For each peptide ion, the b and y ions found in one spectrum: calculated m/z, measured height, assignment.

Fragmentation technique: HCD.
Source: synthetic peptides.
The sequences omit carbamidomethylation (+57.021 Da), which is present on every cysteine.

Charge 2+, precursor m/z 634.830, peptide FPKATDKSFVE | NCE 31
• 148.060 / 15 "y1"
• 245.128 / 14 "b2"
• 247.129 / 21 "y2"
• 373.223 / 10 "b3"
• 394.197 / 2 "y3"
• 394.719 / 2 "b7++"
• 438.235 / 8 "b8++"
• 444.261 / 13 "b4"
• 511.769 / 20 "b9++"
• 512.769 / 36 "y9++"
• 545.308 / 4 "b5"
• 561.295 / 100 "y10++"
• 609.324 / 5 "y5"
• 660.335 / 7 "b6"
• 724.351 / 4 "y6"
• 788.430 / 8 "b7"
• 825.399 / 11 "y7"
• 875.462 / 7 "b8"
• 896.436 / 22 "y8"
• 1022.531 / 8 "b9"
• 1024.531 / 17 "y9"
• 1121.584 / 6 "y10"

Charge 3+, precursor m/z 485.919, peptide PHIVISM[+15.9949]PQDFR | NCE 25
• 235.119 / 12 "b2"
• 322.187 / 19 "y2"
• 324.197 / 3 "b6++"
• 331.666 / 46 "y5++"
• 348.203 / 5 "b3"
• 397.715 / 3 "b7++"
• 405.184 / 4 "y6++"
• 437.214 / 11 "y3"
• 447.271 / 16 "b4"
• 560.355 / 15 "b5"
• 565.273 / 7 "y4"
• 647.388 / 10 "b6"
• 662.326 / 100 "y5"
• 794.423 / 11 "b7"
• 896.393 / 2 "y7"

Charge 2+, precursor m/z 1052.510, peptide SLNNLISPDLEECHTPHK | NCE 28
• 201.123 / 2 "b2"
• 284.172 / 5 "y2"
• 315.166 / 6 "b3"
• 381.224 / 29 "y3"
• 429.209 / 26 "b4"
• 482.272 / 8 "y4"
• 542.293 / 83 "b5"
• 619.331 / 6 "y5"
• 655.377 / 29 "b6"
• 681.809 / 2 "y11++"
• 742.409 / 12 "b7"
• 779.362 / 8 "y6"
• 781.867 / 7 "y13++"
• 838.409 / 8 "y14++"
• 895.431 / 9 "y15++"
• 908.404 / 13 "y7"
• 952.452 / 21 "y16++"
• 954.489 / 2 "b9"
• 979.457 / 10 "b17++"
• 1037.447 / 9 "y8"
• 1150.531 / 13 "y9"
• 1265.558 / 5 "y10"
• 1362.611 / 80 "y11"
• 1449.643 / 100 "y12"
• 1562.727 / 29 "y13"

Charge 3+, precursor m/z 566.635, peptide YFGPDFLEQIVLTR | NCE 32
• 175.119 / 17 "y1"
• 276.167 / 3 "y2"
• 311.139 / 9 "b2"
• 368.160 / 4 "b3"
• 389.251 / 41 "y3"
• 488.319 / 100 "y4"
• 580.240 / 10 "b5"
• 601.403 / 44 "y5"
• 665.872 / 2 "y11++"
• 727.309 / 28 "b6"
• 729.462 / 32 "y6"
• 858.504 / 21 "y7"
• 971.588 / 5 "y8"
• 1097.494 / 15 "b9"
• 1118.657 / 3 "y9"
• 1210.578 / 2 "b10"
• 1233.684 / 2 "y10"

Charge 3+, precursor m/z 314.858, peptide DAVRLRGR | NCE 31
• 175.119 / 45 "y1"
• 187.071 / 64 "b2"
• 232.140 / 73 "y2"
• 251.166 / 100 "y4++"
• 378.751 / 36 "y6++"
• 388.242 / 9 "y3"
• 414.270 / 9 "y7++"
• 501.326 / 18 "y4"

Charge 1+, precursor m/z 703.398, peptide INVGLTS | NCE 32
• 207.098 / 20 "y2"
• 228.134 / 100 "b2"
• 327.203 / 13 "b3"
• 384.224 / 48 "b4"
• 476.271 / 7 "y5"
• 497.308 / 9 "b5"
• 598.356 / 4 "b6"

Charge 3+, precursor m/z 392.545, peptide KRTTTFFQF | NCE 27
• 166.086 / 100 "y1"
• 285.203 / 3 "b2"
• 368.211 / 45 "b6++"
• 441.745 / 31 "b7++"
• 487.299 / 4 "b4"
• 505.775 / 6 "b8++"
• 588.346 / 9 "b5"
• 735.415 / 69 "b6"
• 882.483 / 14 "b7"

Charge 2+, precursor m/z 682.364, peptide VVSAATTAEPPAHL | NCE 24
• 199.144 / 29 "b2"
• 269.161 / 4 "y2"
• 286.176 / 9 "b3"
• 357.213 / 7 "b4"
• 428.250 / 17 "b5"
• 437.251 / 4 "y4"
• 468.743 / 1 "y9++"
• 504.261 / 2 "y10++"
• 529.298 / 7 "b6"
• 534.303 / 100 "y5"
• 583.296 / 8 "y12++"
• 616.817 / 1 "b13++"
• 630.346 / 3 "b7"
• 632.830 / 2 "y13++"
• 663.346 / 18 "y6"
• 701.383 / 5 "b8"
• 734.383 / 25 "y7"
• 830.425 / 11 "b9"
• 835.431 / 28 "y8"
• 936.479 / 36 "y9"
• 1007.516 / 19 "y10"
• 1078.553 / 7 "y11"
• 1165.585 / 29 "y12"